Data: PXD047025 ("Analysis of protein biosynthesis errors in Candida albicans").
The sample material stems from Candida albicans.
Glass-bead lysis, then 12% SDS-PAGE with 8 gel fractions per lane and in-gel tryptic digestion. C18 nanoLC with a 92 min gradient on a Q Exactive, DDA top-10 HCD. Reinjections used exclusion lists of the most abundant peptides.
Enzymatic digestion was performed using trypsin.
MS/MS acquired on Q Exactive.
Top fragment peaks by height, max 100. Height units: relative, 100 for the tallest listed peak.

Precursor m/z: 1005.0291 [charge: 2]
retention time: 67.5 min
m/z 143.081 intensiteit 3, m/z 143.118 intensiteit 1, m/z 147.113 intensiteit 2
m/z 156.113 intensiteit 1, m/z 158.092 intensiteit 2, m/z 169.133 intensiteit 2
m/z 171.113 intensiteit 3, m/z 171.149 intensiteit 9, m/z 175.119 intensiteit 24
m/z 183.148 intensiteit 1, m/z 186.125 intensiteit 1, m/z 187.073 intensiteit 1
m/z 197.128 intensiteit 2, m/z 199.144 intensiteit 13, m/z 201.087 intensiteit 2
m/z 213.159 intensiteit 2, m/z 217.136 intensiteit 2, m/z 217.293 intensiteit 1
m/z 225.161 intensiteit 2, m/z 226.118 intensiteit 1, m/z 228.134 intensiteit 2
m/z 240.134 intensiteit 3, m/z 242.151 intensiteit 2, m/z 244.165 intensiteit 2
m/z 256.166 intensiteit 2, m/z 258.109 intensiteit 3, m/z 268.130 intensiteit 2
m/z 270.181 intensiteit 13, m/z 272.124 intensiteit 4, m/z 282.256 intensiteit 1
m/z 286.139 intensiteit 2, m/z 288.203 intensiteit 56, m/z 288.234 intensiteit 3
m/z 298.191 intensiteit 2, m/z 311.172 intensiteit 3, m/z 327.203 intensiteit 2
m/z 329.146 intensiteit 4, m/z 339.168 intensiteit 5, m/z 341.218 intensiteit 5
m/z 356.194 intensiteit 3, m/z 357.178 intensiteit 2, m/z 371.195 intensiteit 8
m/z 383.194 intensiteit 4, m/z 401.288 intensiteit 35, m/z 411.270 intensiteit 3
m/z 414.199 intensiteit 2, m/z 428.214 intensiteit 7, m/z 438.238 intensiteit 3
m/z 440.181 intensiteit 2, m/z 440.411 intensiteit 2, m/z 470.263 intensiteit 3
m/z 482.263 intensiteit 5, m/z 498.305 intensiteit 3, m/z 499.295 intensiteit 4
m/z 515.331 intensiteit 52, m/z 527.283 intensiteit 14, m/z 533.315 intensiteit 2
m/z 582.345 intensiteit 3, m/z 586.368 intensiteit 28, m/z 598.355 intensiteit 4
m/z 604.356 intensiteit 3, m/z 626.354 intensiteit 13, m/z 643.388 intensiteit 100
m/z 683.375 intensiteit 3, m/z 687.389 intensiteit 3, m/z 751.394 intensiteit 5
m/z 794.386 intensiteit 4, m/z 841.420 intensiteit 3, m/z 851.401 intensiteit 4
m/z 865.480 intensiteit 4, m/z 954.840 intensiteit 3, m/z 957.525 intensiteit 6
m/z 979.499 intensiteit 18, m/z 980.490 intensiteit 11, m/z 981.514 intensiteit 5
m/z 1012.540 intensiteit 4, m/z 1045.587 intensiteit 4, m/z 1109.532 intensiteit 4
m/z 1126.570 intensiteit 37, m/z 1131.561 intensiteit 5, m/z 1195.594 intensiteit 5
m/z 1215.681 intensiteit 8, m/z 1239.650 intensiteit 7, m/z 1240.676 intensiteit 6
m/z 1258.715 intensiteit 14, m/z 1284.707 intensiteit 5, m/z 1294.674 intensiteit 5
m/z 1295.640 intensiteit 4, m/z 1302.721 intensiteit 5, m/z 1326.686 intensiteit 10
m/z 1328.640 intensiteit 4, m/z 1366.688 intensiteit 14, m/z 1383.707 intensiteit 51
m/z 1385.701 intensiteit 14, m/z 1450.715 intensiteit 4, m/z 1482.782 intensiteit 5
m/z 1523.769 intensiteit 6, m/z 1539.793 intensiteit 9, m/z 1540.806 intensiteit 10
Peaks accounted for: {"y1": 175.119, "y2": 288.203, "y3": 401.288, "y4": 515.331, "y5": 586.368, "y6": 643.388, "y7": 794.386, "y8": 851.401, "y9": 979.499, "y10": 1126.570, "y11": 1239.650, "y12": 1326.686, "y13": 1383.707, "y14": 1482.782, "y15": 1539.793, "b2": 199.144, "b3": 270.181, "b4": 341.218, "b5": 470.263, "b6": 527.283, "b7": 626.354, "b8": 683.375, "b13": 1215.681, "y1-NH3": 158.092, "y4-NH3": 498.305, "y10-NH3": 1109.532, "b10-H2O": 865.480, "b11-H2O": 1012.540, "a2": 171.149, "a7": 598.355, "internal AA": 143.081, "internal VA-CO": 143.118, "internal VA": 171.113, "internal KG": 186.125, "internal EG": 187.073, "internal AE": 201.087, "internal NI": 228.134, "internal VAA": 242.151, "internal AEG": 258.109, "internal EGV-H2O": 268.130, "internal AAE": 272.124, "internal EGV": 286.139, "internal AAEG": 329.146, "internal GANI": 356.194, "internal AEGV": 357.178, "internal VAAE": 371.195, "y15+i": 1540.806}
Interpretation: VVAAEGVGSLFKGC[Trioxidation]GANILR - highly likely, 90%
Formula: C86H145N25O28S
Calculated mass: 2008.0412 Da
Bonds covered: 18 of 19
Protein match: ADP/ATP translocase (PET9, Q5A516)
Species: Candida albicans
Order not shown by the fragments: none